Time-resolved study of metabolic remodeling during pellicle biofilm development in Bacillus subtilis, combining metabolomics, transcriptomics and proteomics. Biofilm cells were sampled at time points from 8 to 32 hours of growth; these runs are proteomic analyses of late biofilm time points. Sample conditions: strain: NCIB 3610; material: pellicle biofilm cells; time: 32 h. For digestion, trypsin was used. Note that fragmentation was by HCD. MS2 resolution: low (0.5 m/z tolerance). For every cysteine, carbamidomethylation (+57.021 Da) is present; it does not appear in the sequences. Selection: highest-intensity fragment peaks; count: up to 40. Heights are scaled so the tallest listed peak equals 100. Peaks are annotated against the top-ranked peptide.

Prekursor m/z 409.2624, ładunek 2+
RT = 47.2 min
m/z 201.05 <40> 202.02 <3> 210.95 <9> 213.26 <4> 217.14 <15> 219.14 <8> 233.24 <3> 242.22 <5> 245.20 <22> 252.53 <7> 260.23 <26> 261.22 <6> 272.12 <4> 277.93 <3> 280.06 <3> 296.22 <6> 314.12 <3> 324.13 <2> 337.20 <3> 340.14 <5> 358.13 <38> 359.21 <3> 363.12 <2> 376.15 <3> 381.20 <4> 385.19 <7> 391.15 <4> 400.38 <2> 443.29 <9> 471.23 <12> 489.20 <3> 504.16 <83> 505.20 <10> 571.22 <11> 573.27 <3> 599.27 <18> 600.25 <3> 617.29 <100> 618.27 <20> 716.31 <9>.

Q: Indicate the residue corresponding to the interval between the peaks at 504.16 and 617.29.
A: Between the peaks lies a gap of 113.13, matching leucine or isoleucine (L/I), for which the residue mass is 113.08.

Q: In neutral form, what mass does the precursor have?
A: Neutral mass = 2 × (m/z − 1.00728) = 816.510 Da.

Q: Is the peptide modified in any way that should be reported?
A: No modifications to list.

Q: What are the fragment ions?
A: 260.23 -> y2, 504.16 -> y4, 617.29 -> y5, 716.31 -> y6, 201.05 -> b2, 314.12 -> b3, 599.27 -> y5-18, 296.22 -> b3-18, 505.20 -> y4 iso1, 618.27 -> y5 iso1

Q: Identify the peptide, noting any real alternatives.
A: TVLPFLK
Reliability: 0.90

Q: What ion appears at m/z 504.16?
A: Ion y4 is the peak at m/z 504.16: the last 4 residues (PFLK), charge 1+.

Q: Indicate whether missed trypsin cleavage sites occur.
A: No.